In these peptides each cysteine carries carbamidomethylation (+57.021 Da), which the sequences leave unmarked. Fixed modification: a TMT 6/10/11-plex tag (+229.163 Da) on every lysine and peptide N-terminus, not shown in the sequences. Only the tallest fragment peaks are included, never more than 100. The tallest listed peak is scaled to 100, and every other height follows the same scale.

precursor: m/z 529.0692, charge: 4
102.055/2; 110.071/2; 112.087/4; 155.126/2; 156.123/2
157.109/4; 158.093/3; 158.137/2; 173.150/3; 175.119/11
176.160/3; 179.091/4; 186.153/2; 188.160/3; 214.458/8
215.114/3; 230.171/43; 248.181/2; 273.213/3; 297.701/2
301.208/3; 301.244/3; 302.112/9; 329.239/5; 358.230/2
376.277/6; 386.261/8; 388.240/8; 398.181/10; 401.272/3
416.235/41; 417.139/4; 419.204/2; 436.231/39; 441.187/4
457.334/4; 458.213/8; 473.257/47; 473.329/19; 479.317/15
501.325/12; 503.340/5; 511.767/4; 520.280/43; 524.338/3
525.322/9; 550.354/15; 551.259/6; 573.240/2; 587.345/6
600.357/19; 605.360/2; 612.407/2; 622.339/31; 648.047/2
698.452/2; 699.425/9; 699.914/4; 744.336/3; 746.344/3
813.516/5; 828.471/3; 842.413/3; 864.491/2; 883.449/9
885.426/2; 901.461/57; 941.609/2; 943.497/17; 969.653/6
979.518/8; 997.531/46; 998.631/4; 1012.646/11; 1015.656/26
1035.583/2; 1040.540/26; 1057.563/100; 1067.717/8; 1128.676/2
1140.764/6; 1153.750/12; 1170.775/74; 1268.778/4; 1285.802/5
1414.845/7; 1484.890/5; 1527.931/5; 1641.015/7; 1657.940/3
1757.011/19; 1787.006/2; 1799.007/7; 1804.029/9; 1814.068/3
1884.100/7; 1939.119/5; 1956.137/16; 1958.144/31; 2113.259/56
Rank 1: AGDLLEDSPKRPK
Confidence: 99%
Formula: C85[13C]12H164N21[15N]3O27; Monoisotopic mass: 2112.2511 Da; Mass error: -1.6 ppm; Explained intensity: 29%; Cleavages seen: 9 of 12; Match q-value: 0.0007; Precursor neutral mass: 2112.248 Da
Fragment assignments: 1170.775 y6, 2113.259 parent, 473.257 b3, 230.171 intact tag, 473.329 y2, 943.497 b7, 1153.750 y6-NH3, 699.425 b5, 1414.845 y8, 1641.015 y10, 376.277 y1, 1527.931 y9, 1285.802 y7, 112.087 imm(R-NH3), 1268.778 y7-NH3, 301.208 b1, 273.213 a1, 828.471 b6, 102.055 imm(E), 698.452 int. SPKR, 612.407 y3-NH3, 358.230 b2

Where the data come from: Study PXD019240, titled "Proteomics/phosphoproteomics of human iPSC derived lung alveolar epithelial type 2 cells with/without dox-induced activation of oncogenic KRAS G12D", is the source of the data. Origin (species): Homo sapiens. Sample conditions: strain: iPSC line with NKX2-1 GFP and SFTPC tdTomato reporters; material: iPSC-derived alveolar epithelial type 2 cells; genotype: doxycycline-inducible KRAS G12D in AAVS1; extract: whole proteome; tmt mix: doxycycline vs vehicle. Cleaved with trypsin. Mass spectrometer used: Q Exactive HF-X. The peak lists were processed by MaxQuant, which moves fragments of known charge to their 1+ m/z.